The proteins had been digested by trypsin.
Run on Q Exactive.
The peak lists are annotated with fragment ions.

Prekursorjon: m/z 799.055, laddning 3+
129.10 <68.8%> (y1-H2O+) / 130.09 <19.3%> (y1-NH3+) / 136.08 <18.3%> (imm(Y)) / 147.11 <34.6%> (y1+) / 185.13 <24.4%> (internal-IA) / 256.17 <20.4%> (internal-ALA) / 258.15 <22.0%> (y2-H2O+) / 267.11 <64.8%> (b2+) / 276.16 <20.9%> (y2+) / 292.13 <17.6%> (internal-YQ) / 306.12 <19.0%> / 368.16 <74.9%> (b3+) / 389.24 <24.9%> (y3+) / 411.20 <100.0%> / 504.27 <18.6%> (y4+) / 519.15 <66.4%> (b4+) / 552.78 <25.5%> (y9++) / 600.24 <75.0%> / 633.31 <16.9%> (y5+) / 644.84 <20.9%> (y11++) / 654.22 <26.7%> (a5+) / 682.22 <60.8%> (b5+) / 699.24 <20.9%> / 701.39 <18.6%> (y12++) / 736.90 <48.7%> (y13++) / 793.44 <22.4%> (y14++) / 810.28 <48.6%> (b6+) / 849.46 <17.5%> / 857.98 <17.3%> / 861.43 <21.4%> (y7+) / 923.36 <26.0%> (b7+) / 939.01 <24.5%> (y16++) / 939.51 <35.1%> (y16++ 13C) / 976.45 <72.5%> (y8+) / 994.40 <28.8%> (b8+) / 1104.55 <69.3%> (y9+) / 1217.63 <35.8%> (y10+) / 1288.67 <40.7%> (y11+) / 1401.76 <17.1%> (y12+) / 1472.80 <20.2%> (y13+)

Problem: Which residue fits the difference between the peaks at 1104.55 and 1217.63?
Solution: Gap of 113.08 observed, consistent with residue mass 113.08 for leucine or isoleucine (L/I).

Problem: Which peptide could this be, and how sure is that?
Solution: HETC[Trioxidation]YQIALAIKDEVEDLEK
Confidence in the match: good

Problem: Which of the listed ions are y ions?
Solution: y1, y2, y3, y4, y5, y7, y8, y9, y10, y11, y12, y13, y14 and y16.

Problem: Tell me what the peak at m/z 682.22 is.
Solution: Assignment for m/z 682.22: b5+, i.e. the first 5 residues (HETCY), charge 1+.